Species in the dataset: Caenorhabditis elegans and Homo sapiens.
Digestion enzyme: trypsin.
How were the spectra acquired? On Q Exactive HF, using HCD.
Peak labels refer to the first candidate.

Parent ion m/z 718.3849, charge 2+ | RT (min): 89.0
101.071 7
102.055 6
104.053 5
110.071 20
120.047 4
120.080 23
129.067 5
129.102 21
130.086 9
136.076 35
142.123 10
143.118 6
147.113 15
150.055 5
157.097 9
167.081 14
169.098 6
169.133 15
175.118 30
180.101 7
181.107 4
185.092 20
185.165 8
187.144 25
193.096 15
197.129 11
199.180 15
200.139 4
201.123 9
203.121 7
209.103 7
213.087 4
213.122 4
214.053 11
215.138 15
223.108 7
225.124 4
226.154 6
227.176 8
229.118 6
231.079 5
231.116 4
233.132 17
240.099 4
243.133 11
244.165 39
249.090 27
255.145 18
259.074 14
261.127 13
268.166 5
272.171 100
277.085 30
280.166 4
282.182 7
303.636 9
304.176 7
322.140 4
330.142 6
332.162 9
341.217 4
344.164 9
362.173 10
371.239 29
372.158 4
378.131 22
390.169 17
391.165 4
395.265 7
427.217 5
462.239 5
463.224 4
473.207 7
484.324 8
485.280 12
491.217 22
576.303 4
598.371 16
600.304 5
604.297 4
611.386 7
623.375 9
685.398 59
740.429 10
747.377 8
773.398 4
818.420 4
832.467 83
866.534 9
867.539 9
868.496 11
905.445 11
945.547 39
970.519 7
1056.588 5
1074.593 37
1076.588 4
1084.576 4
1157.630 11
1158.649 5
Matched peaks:
272.171 → y2
832.467 → y7
685.398 → y6
945.547 → y8
1074.593 → y9
277.085 → internal-M[Oxidation]E
175.118 → y1
371.239 → y3
249.090 → internal-TM[Oxidation]
187.144 → a2
120.080 → imm(F)
491.217 → b4
378.131 → internal-TM[Oxidation]E
255.145 → y2-NH3
390.169 → internal-M[Oxidation]EL
598.371 → y5
215.138 → b2
259.074 → internal-M[Oxidation]E-H2O
197.129 → b2-H2O
243.133 → internal-EL
1157.630 → y10-CH4SO
362.173 → b3
344.164 → b3-H2O
484.324 → y4
473.207 → b4-H2O
102.055 → imm(E)
427.217 → b4-CH4SO
104.053 → imm(M)
1056.588 → y9-H2O
231.079 → internal-TM[Oxidation]-H2O
576.303 → a5
604.297 → b5
372.158 → internal-M[Oxidation]EL-H2O
225.124 → internal-EL-H2O
463.224 → a4
Match: ITM[Oxidation]ELFSNIVPR
Certainty: high
PTMs: oxidation on M3
Elemental formula: C64H106N16O19S
Monoisotopic mass: 1434.7541 Da
Precursor error: +0.8 ppm
Explained intensity: 55%
Cleavages seen: 10 of 11
Protein's organism: Homo sapiens
Measured neutral mass: 1434.755 Da